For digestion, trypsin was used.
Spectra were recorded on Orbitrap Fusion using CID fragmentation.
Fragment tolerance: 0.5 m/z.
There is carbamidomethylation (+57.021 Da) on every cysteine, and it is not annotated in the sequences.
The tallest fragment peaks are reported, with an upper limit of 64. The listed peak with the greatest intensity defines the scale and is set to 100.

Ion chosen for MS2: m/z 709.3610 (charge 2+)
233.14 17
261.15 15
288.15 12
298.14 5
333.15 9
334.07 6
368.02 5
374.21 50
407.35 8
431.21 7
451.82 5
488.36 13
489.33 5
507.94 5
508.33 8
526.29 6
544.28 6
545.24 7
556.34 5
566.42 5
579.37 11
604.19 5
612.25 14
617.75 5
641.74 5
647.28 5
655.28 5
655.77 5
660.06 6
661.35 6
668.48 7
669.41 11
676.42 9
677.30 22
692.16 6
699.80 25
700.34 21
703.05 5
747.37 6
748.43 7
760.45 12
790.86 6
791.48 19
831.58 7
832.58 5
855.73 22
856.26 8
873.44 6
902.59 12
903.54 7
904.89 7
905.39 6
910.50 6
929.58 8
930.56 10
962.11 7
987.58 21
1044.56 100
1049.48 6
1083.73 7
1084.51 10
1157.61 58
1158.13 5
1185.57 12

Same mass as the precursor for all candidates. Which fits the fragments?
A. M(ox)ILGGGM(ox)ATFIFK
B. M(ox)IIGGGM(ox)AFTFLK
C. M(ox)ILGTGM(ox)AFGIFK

B; M(ox)IIGGGM(ox)AFTFLK. Matched b and y ions per candidate: 14 for A, 17 for B and 8 for C.

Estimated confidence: 99%
What each peak is:
mz,ion
407.35,y3
508.33,y4
655.28,y5
873.44,y7
930.56,y8
987.58,y9
1044.56,y10
1157.61,y11
579.37,y11^2
261.15,b2
374.21,b3
431.21,b4
488.36,b5
545.24,b6
910.50,b9
233.14,a2
700.34,precursor-H2O^2
489.33,b5 isotope